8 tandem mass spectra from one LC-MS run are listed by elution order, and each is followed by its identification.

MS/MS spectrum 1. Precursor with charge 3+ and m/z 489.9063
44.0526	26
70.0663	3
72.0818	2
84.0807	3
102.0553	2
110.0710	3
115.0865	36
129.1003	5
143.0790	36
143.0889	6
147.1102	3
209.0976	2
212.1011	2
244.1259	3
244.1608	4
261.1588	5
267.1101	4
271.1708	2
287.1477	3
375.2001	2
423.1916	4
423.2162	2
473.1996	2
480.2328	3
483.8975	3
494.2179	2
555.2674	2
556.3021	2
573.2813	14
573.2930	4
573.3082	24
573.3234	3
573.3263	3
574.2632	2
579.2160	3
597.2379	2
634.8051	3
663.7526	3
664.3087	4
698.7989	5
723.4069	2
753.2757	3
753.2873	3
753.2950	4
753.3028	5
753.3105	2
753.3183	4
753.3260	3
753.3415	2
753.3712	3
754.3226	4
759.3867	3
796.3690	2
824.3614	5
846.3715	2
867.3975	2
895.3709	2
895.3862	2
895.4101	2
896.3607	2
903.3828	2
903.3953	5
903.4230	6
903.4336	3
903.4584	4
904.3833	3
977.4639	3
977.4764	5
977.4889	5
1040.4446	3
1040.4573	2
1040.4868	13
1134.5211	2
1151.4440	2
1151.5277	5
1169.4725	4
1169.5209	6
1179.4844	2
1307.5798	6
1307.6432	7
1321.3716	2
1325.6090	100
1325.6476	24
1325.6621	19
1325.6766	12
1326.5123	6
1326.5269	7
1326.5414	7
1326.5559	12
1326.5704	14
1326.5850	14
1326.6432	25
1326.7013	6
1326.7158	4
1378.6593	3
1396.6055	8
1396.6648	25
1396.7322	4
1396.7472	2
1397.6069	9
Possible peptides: {"AAGVEHGSGEPNTNK": 0.99}
Monoisotopic mass: 1466.6750 Da
Backbone bonds with an ion: 11 of 14
Protein's organism: Limosilactobacillus reuteri
Peak assignments: y13 = 1325.6090, a2 = 115.0865, b2 = 143.0790, y14 = 1396.6648, y10 = 1040.4868, y9 = 903.4230, y11 = 1169.5209, y13-H2O = 1307.5798, y11-H2O = 1151.5277, y14++ = 698.7989, y1-H2O = 129.1003, y2 = 261.1588, y5 = 573.2930, internal-EH = 267.1101, y1 = 147.1102, y14-H2O = 1378.6593, y7 = 759.3867, y2-NH3 = 244.1259, y12++ = 634.8051, y5++ = 287.1477, immonium K-NH3 = 84.0807, immonium P = 70.0663, immonium H = 110.0710, p-H2O+++ = 483.8975, internal-PN = 212.1011, immonium V = 72.0818, y5-H2O = 555.2674, y8 = 846.3715, b10 = 895.3862, a10 = 867.3975, immonium E = 102.0553

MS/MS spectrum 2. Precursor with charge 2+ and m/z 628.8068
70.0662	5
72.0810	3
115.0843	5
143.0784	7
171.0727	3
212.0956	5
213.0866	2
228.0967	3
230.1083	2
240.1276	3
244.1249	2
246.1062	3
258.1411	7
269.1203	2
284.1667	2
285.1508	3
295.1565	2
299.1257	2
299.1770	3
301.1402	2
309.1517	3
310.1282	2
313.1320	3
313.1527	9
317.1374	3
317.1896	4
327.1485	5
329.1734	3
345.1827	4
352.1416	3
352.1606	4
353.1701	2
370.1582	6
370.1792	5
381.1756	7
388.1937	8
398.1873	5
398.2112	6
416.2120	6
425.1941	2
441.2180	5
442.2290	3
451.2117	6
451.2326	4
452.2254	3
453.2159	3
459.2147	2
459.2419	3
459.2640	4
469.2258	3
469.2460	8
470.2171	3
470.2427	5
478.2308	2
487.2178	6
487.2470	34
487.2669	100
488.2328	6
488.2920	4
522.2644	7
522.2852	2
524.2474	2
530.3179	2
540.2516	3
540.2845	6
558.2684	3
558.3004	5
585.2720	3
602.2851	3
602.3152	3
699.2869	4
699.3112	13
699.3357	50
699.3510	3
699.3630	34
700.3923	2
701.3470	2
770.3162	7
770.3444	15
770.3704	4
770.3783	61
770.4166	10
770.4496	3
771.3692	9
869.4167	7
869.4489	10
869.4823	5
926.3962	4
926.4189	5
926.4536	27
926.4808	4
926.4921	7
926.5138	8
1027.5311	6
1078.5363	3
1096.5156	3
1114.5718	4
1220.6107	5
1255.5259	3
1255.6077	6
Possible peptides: {"AASTGVAPDPNTR": 0.99}
Monoisotopic mass: 1255.6157 Da
Backbone bonds with an ion: 8 of 12
Protein's organism: Limosilactobacillus reuteri
Peak assignments: y4 = 487.2669, y7 = 770.3783, y6 = 699.3357, b6 = 487.2470, y8 = 869.4489, y7 isotope = 771.3692, b4-H2O = 313.1527, b5 = 388.1937, b6-H2O = 469.2460, internal-APDP = 381.1756, internal-TGV = 258.1411, b2 = 143.0784, y10 = 1027.5311, b7-H2O = 540.2845, b3-H2O = 212.0956, a2 = 115.0843, b7 = 558.3004, immonium P = 70.0662, y4-NH3 = 470.2427, b5-H2O = 370.1792, y9 = 926.4808, y11 = 1114.5718, b9 = 770.3704, a6 = 459.2640, internal-STGV = 345.1827, immonium V = 72.0810, internal-STG-H2O = 228.0967, y5 = 602.2851, y11-H2O = 1096.5156, y5-NH3 = 585.2720, internal-STG = 246.1062, b3 = 230.1083, internal-PD = 213.0866

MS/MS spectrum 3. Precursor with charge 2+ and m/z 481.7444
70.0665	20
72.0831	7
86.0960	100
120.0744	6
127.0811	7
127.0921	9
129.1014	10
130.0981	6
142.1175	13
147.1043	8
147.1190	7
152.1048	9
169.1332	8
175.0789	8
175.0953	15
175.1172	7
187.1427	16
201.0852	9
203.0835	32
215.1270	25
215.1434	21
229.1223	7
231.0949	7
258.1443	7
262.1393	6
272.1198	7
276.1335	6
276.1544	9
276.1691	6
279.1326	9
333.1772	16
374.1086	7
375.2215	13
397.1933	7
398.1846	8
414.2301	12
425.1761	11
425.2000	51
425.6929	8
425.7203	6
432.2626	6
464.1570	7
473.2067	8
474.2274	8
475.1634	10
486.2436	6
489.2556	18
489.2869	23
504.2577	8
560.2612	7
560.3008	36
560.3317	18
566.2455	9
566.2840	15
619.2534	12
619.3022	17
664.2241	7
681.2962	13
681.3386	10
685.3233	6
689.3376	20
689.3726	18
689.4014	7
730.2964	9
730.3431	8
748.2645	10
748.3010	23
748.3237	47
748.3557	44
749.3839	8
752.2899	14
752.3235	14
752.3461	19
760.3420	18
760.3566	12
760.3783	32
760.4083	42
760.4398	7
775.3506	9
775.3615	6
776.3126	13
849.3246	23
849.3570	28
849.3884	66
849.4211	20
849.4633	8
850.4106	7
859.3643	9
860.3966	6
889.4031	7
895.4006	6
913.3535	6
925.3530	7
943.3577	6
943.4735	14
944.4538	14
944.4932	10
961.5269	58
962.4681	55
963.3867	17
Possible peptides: {"AMAEAGVASR": 0.90}
Monoisotopic mass: 961.4651 Da
Backbone bonds with an ion: 7 of 9
Protein's organism: Limosilactobacillus reuteri
Peak assignments: p = 962.4681, y8 = 760.4083, y6 = 560.3008, b2 = 203.0835, y5 = 489.2869, y7 = 689.3726, y3 = 333.1772, a2 = 175.0953, y4-H2O = 414.2301, immonium V = 72.0831, y1 = 175.1172, y4 = 432.2626

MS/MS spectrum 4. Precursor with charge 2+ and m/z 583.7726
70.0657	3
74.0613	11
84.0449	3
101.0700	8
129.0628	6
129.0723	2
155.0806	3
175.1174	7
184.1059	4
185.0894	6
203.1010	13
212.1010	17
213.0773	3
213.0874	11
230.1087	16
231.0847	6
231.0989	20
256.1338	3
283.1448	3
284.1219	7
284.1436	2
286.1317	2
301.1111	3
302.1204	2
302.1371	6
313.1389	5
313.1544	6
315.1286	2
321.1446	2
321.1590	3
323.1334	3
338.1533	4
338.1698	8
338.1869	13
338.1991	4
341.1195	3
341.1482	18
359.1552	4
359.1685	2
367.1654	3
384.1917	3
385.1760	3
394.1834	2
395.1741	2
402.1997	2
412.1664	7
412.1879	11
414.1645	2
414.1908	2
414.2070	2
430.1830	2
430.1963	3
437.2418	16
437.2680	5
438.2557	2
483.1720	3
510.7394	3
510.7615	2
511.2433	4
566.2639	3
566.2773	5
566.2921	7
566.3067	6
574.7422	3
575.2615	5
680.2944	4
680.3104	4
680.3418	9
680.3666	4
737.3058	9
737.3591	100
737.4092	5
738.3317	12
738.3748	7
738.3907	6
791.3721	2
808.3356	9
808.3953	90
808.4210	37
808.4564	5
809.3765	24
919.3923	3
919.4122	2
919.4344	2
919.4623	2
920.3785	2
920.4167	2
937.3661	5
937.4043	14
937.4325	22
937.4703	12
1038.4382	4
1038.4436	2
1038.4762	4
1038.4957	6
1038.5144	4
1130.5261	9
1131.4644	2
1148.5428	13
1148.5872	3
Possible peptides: {"GATEAGNEVYR": 0.99}
Monoisotopic mass: 1165.5364 Da
Backbone bonds with an ion: 9 of 10
Protein's organism: Limosilactobacillus reuteri
Peak assignments: y6 = 737.3591, y7 = 808.3953, y8 = 937.4325, internal-TE = 231.0989, b4-H2O = 341.1482, b3-H2O = 212.1010, b3 = 230.1087, y3 = 437.2418, internal-TE-CO = 203.1010, y2 = 338.1869, b5-H2O = 412.1879, internal-TE-H2O = 213.0874, immonium T = 74.0613, y5 = 680.3418, a2 = 101.0700, y6 isotope = 738.3748, y1 = 175.1174, internal-ATE-H2O = 284.1219, y4 = 566.2921, b2 = 129.0628, internal-ATE = 302.1371, p-NH3++ = 575.2615, y9 = 1038.4762, b4 = 359.1552, y9-NH3++ = 511.2433, y9-H2O++ = 510.7394, y2-NH3 = 321.1590, internal-GNE = 301.1111, b5 = 430.1963, immonium E-H2O = 84.0449, y7-NH3 = 791.3721, y8-NH3 = 920.4167, y8-H2O = 919.4344, a5 = 402.1997

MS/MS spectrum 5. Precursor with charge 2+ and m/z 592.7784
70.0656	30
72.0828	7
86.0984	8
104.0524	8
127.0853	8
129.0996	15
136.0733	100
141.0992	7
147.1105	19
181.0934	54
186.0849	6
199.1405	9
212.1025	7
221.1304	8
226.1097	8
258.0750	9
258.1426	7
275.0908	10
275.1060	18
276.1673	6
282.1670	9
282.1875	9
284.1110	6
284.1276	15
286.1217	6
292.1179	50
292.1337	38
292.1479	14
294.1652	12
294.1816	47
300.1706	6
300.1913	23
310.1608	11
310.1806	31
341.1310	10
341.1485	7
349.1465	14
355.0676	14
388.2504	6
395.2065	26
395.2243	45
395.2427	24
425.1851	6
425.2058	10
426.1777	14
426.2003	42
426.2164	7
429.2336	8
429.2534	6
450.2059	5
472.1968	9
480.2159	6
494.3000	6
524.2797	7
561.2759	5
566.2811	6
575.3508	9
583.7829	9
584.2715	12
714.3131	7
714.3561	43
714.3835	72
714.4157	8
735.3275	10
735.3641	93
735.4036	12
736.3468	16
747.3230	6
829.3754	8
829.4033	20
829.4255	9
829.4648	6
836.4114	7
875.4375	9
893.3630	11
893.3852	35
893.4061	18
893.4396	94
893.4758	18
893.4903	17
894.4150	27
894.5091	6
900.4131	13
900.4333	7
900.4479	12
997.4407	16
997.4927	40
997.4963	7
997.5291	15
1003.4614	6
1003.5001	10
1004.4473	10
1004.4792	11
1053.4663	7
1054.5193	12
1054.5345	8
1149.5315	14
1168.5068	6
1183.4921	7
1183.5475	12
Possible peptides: {"YQGTPNVDYK": 0.99}
Monoisotopic mass: 1183.5510 Da
Backbone bonds with an ion: 7 of 9
Protein's organism: Limosilactobacillus reuteri
Peak assignments: immonium Y = 136.0733, y8 = 893.4396, y6 = 735.3641, internal-PNVD = 426.2003, b2 = 292.1337, y2 = 310.1806, immonium P = 70.0656, y1 = 147.1105, b2-NH3 = 275.1060, y1-H2O = 129.0996, b3 = 349.1465, p-NH3++ = 584.2715, y9-NH3 = 1004.4792, y3 = 425.2058, y9-H2O = 1003.5001, p-H2O++ = 583.7829, y8-H2O = 875.4375, immonium V = 72.0828, y4 = 524.2797, y7 = 836.4114, b4 = 450.2059

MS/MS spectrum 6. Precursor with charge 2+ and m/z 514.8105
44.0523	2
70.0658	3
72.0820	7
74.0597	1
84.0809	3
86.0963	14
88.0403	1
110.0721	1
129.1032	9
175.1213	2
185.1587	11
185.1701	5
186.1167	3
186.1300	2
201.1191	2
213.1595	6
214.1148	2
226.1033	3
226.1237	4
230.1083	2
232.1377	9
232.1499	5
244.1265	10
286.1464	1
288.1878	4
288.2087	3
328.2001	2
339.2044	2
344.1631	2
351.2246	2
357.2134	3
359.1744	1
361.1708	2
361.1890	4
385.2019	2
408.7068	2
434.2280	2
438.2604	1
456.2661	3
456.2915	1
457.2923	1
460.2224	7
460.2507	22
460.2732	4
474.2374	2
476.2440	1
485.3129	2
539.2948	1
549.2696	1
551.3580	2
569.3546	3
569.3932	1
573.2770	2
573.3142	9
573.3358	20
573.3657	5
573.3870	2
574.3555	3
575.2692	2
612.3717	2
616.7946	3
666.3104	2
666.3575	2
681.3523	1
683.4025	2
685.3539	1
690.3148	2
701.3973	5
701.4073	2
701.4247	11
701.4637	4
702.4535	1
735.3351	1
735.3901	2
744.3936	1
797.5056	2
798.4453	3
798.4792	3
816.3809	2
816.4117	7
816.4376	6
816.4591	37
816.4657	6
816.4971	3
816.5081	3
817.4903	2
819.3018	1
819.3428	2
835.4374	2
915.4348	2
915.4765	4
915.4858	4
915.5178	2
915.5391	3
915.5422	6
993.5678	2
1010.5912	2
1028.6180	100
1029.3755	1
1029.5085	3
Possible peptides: {"IVDKIVEGR": 0.99}
Monoisotopic mass: 1027.6026 Da
Backbone bonds with an ion: 8 of 8
Protein's organism: Limosilactobacillus reuteri
Peak assignments: p = 1028.6180, y7 = 816.4591, y4 = 460.2507, y5 = 573.3358, immonium L/I = 86.0963, y6 = 701.4247, y2 = 232.1377, immonium V = 72.0820, b2 = 213.1595, a2 = 185.1701, y3 = 361.1890, internal-DKI = 357.2134, immonium K-NH3 = 84.0809, b5 = 569.3546, y7-H2O = 798.4453, y6++ = 351.2246, y8 = 915.5178, b5-H2O = 551.3580, y3-NH3 = 344.1631, b7 = 797.5056, y6-H2O = 683.4025, y1 = 175.1213, b4 = 456.2915, b4-H2O = 438.2604, immonium D = 88.0403

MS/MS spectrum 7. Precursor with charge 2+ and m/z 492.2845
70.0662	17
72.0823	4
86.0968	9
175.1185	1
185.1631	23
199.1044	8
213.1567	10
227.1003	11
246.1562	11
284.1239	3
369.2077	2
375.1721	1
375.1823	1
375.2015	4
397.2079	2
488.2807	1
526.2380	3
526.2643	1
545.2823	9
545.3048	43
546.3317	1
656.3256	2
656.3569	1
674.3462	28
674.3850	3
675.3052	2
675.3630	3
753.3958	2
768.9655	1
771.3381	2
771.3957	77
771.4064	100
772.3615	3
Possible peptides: {"LVPEGIEAR": 0.99}
Monoisotopic mass: 982.5447 Da
Backbone bonds with an ion: 7 of 8
Protein's organism: Limosilactobacillus reuteri
Peak assignments: y7 = 771.3957, y5 = 545.3048, y6 = 674.3462, a2 = 185.1631, immonium P = 70.0662, y2 = 246.1562, internal-PE = 227.1003, b2 = 213.1567, immonium L/I = 86.0968, internal-PE-CO = 199.1044, y3 = 375.2015, immonium V = 72.0823, internal-PEG = 284.1239, internal-PEGI = 397.2079, y6-H2O = 656.3256, y7-H2O = 753.3958, y1 = 175.1185, y4 = 488.2807

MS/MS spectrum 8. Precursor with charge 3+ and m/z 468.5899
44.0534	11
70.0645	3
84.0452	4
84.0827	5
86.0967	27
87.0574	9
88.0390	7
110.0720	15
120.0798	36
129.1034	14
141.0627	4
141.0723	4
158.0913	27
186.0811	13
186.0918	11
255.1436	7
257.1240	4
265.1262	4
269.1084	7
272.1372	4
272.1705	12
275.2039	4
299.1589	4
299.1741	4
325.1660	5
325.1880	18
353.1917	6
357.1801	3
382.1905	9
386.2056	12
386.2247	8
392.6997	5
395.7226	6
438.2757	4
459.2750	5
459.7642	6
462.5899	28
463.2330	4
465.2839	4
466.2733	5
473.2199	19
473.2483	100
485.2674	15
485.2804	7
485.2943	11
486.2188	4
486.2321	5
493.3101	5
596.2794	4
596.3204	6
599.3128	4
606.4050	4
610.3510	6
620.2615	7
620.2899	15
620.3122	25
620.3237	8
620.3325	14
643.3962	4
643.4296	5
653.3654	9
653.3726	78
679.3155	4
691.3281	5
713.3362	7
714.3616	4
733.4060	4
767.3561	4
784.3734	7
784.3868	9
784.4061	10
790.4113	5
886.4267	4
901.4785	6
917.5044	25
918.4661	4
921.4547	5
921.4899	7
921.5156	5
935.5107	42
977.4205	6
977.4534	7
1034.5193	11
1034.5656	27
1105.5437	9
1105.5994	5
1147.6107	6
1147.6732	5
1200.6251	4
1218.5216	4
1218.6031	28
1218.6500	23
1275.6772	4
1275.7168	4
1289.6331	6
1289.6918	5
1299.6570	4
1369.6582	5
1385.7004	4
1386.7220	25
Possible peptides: {"QGAIIMHPAPVNR": 0.99}
Monoisotopic mass: 1402.7503 Da
Backbone bonds with an ion: 8 of 12
Protein's organism: Limosilactobacillus reuteri
Peak assignments: y6 = 653.3726, p-H2O+++ = 462.5899, immonium L/I = 86.0967, y9 = 1034.5656, a2 = 158.0913, y11 = 1218.6500, immonium H = 110.0720, b2 = 186.0918, internal-IMH = 382.1905, immonium N = 87.0574, y4 = 485.2804, y8 = 921.4899, b6-H2O = 596.3204, y10 = 1147.6107, b4-NH3 = 353.1917, y7++ = 395.7226, b9-H2O = 901.4785, y7 = 790.4113, b5-NH3 = 466.2733, b3 = 257.1240, immonium Q-NH3 = 84.0452, b5-H2O = 465.2839, y12 = 1275.7168, b7-H2O = 733.4060, y2-NH3 = 272.1372, immonium P = 70.0645

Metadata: The study characterizes membrane vesicles shed by Lactobacillus species and compares the protein content of purified vesicles with that of the producing cell pellets. Vesicles and pellets were harvested at 60 h from anaerobic MRS cultures in biological triplicate and analysed by shotgun proteomics. Conditions of this sample: organism: Lactobacillus reuteri; strain: ATCC 23272; material: cell pellet; time: 60 h growth; medium: MRS broth, anaerobic. The protein sample was treated with trypsin for digestion. Run on TripleTOF 5600.